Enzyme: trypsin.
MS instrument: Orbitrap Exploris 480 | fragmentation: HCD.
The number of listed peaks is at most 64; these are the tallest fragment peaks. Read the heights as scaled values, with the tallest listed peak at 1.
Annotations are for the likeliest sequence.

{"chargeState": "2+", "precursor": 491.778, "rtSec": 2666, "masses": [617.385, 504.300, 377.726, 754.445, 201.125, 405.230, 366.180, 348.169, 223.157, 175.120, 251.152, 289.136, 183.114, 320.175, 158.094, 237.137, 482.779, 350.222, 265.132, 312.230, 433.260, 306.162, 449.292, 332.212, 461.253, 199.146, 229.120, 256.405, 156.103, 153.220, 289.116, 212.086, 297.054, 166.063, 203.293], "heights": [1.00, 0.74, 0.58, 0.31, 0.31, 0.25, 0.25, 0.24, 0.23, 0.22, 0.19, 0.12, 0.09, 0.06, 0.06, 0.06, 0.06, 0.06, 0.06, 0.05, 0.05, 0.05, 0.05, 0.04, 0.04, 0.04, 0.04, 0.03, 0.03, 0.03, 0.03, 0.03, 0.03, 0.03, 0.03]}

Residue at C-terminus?
Arginine, i.e. R.

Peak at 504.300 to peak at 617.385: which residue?
For a gap of 113.085, the match is leucine or isoleucine (L/I), with residue mass 113.084.

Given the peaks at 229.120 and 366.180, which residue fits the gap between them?
The two peaks differ by 137.060; this matches histidine (H), residue mass 137.059.

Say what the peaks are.
- y1 +R, 175.120
- y2 +M, 306.162
- y3 +V, 405.230
- y4 +V, 504.300
- y5 +L, 617.385
- y6 +H, 754.445
- y6^2+, 377.726
- b2 +EV, 229.120
- b3 +H, 366.180
- y1-17, 158.094
- y2-17, 289.136
- b3-18, 348.169
- b4-18, 461.253
- a2, 201.125
- precursor-18^2+, 482.779
- int VV, 199.146
- int HL-28, 223.157
- int VH, 237.137
- int HL, 251.152
- int LVV, 312.230
- int VHL, 350.222
- int VHLV, 449.292

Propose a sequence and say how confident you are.
EVHLVVMR [near certain]

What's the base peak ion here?
At m/z 617.385 the ion is y5, which denotes the last 5 residues (LVVMR), charge 1+.

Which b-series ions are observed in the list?
b2 and b3.

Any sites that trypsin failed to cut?
None.

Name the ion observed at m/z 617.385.
What appears at m/z 617.385 is y5, namely the last 5 residues (LVVMR), charge 1+.